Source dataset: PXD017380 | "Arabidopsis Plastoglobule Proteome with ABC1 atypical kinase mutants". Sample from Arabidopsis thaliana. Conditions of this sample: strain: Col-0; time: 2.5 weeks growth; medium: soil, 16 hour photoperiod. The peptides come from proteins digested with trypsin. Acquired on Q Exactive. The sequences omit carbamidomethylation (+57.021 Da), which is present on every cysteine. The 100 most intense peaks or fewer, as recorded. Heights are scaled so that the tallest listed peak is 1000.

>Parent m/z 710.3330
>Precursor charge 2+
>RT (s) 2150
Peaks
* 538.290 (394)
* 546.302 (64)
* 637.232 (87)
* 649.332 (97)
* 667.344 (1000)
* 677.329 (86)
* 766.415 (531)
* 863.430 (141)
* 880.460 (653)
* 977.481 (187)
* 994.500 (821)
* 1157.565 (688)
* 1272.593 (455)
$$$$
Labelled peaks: 667.344: y5; 766.415: y6 +V; 880.460: y7 +N; 994.500: y8 +N; 1157.565: y9 +Y; 1272.593: y10 +D; 649.332: y5-18; 863.430: y7-17; 977.481: y8-17; 637.232: b5-17
Call: FDYNNVEYSLR (confidence 0.99)
Precursor mass error: +3.4 ppm
Matched intensity: 90%
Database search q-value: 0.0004